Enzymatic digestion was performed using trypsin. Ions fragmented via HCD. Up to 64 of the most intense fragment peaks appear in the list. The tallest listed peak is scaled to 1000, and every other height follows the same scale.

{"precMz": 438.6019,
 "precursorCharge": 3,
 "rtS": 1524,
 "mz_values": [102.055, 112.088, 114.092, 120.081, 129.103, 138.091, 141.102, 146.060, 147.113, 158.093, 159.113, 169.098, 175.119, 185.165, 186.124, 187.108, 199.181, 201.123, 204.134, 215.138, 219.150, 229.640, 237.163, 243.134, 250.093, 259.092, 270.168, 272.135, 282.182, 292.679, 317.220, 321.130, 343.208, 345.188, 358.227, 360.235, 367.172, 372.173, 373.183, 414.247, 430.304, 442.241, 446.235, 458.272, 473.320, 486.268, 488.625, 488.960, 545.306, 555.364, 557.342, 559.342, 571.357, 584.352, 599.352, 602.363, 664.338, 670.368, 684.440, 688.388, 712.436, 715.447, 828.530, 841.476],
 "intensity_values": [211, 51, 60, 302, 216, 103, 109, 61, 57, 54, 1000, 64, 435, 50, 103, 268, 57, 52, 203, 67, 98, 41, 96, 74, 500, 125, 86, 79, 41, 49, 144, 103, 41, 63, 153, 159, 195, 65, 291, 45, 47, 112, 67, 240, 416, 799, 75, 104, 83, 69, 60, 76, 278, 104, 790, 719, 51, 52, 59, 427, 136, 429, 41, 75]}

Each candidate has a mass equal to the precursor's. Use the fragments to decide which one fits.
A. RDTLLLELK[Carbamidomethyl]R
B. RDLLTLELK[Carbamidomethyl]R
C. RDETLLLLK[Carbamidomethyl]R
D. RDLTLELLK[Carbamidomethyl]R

RDTLLLELK[Carbamidomethyl]R, labeled A.

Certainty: 90%
Peak identities:
mz,ion
102.055,imm E
112.088,imm R-NH3
158.093,y1-NH3+
175.119,y1+
215.138,int(TL)
237.163,y3++
243.134,int(LE)
272.135,b2+
292.679,y4-H2O++
343.208,y2-NH3+
345.188,a3+
358.227,y5++
360.235,y2+
373.183,b3+
458.272,a4+
473.320,y3+
486.268,b4+
571.357,a5+
584.352,y4-H2O+
599.352,b5+
602.363,y4+
684.440,a6+
712.436,b6+
715.447,y5+
828.530,y6+
841.476,b7+